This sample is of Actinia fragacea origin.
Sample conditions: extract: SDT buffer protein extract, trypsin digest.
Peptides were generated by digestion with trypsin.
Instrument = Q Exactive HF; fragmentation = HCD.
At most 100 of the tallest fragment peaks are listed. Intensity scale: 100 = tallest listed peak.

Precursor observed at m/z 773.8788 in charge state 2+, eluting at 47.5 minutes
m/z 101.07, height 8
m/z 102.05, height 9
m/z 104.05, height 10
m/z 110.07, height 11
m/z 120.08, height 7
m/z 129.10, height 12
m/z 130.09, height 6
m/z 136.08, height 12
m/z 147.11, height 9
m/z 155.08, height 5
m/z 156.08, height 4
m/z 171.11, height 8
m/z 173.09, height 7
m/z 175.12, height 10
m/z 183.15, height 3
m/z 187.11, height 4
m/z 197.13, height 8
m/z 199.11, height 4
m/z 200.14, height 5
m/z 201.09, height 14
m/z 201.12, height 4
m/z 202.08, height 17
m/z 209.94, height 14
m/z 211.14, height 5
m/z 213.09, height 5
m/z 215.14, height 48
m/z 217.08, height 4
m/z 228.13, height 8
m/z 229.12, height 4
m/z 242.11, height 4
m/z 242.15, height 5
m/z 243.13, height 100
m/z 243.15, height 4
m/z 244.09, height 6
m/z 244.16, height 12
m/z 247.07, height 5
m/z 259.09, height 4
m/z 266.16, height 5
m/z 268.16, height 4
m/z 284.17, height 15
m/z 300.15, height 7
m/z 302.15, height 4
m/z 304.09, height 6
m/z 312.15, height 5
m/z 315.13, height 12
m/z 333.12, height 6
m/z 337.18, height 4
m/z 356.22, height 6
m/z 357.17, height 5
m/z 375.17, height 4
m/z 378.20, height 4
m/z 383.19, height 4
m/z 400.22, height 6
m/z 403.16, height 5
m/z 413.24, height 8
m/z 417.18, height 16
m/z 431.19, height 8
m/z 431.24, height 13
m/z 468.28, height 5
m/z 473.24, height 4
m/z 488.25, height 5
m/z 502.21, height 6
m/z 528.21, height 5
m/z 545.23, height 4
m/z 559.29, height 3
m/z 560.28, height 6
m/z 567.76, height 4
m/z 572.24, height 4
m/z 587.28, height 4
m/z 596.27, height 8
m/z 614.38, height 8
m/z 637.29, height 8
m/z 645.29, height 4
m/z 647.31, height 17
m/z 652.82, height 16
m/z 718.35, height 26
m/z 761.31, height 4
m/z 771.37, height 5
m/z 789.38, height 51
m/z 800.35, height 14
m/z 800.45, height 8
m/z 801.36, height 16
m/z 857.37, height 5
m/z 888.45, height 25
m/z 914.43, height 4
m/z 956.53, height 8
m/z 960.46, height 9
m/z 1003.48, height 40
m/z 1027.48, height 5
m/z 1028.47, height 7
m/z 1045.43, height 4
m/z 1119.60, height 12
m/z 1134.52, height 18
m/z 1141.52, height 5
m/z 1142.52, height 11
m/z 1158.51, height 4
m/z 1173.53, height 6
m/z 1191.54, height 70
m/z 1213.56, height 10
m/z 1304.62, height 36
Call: IEIGMDVAASEFHK (high, 99%)
PTMs: none
Formula: C68H107N17O22S
Calculated mass: 1545.7497 Da
Mass error: -4.3 ppm
Cleavages seen: 12 of 13
Source protein: Enolase (LOC116297526, A0A6P8I1G4)
Protein positions: 286-299
Observed mass: 1545.743 Da
Stretches of unproven order: I1-E2
Annotation: 243.13 [b_2], 1191.54 [y_11], 789.38 [y_7], 215.14 [a_2], 1003.48 [y_9], 1304.62 [y_12], 718.35 [y_6], 888.45 [y_8], 1134.52 [y_10], 647.31 [y_5], 417.18 [internal IGMD], 652.82 [y_12++], 284.17 [y_2], 431.24 [y_3], 129.10 [y_1-H2O], 110.07 [imm H], 104.05 [imm M], 102.05 [imm E], 147.11 [y_1], 413.24 [b_4], 171.11 [internal IG], 431.19 [internal EIGM], 596.27 [y_11++], 300.15 [internal EIG], 120.08 [imm F], 1173.53 [y_11-H2O], 356.22 [b_3], 304.09 [internal GMD], 560.28 [y_4], 130.09 [y_1-NH3], 247.07 [internal MD], 771.37 [y_7-H2O], 403.16 [internal GMDV], 266.16 [y_2-H2O], 357.17 [internal DVAA], 242.15 [internal VAA], 567.76 [y_10++], 302.15 [internal IGM], 217.08 [internal SE]